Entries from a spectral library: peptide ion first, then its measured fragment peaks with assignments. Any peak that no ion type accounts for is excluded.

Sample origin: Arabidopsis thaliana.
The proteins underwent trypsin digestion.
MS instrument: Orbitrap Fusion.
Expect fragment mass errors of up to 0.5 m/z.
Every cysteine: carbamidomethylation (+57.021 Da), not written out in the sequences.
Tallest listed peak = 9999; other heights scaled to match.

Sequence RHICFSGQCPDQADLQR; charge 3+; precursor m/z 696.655
157.1	226 <y1-H2O>;
175.2	623 <y1>;
358.1	1633 <b5++>;
401.2	903 <b6++>;
407.2	1719 <b3>;
416.2	1059 <y3>;
471.6	2232 <y8++>;
493.7	1412 <b8++>;
531.2	865 <y4>;
551.9	1645 <y9++>;
567.2	1391 <b4>;
573.9	1371 <b9++>;
602.2	1290 <y5>;
714.5	855 <b5>;
730.3	1786 <y6>;
773.3	787 <a6>;
845.5	2352 <y7>;
846.5	1143 <y7 iso1>;
858.4	2481 <b7>;
859.6	1131 <b7 iso1>;
942.5	9999 <y8>;
986.5	4660 <b8>;
987.6	2666 <b8 iso1>;
1102.4	2400 <y9>;
1103.6	1057 <y9 iso1>;
1146.4	1291 <b9>;
1147.4	502 <b9 iso1>;
1287.5	452 <y11>
Conf.: 99%

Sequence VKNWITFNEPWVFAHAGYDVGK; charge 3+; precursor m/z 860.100
159.1	9331 <imm(W)>;
187.2	3084 <y2-NH3>;
204.0	7858 <y2>;
228.3	5999 <b2>;
303.3	9124 <y3>;
342.3	2575 <b3>;
418.2	3104 <y4>;
621.4	2973 <y6-NH3>;
638.4	3554 <y6>;
709.4	3589 <y7>;
724.2	7261 <y13++>;
845.4	3870 <y15++>;
846.4	5470 <y8>;
917.5	3495 <y9>;
971.0	9999 <b16++>;
1026.5	4775 <y18++>;
1064.5	8544 <y10>;
1065.4	7019 <y10 iso1>;
1119.5	3965 <y19++>;
1163.7	5005 <y11>;
1164.6	3900 <y11 iso1>;
1176.5	4142 <y20++>;
1446.9	8503 <y13>;
1447.7	4550 <y13 iso1>
Conf.: 99%

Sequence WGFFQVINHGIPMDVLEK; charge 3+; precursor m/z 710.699
159.0	7976 <imm(W)>;
195.2	1311 <y3++>;
244.1	4225 <b2>;
276.1	4256 <y2>;
391.1	2147 <b3>;
488.3	3095 <y4>;
797.4	2498 <y14++>;
831.5	9999 <y7>;
832.4	2570 <y7 iso1>;
944.5	2778 <y8 or y16++>;
973.0	2584 <y17++>;
1001.5	2591 <y9>
Conf.: 99%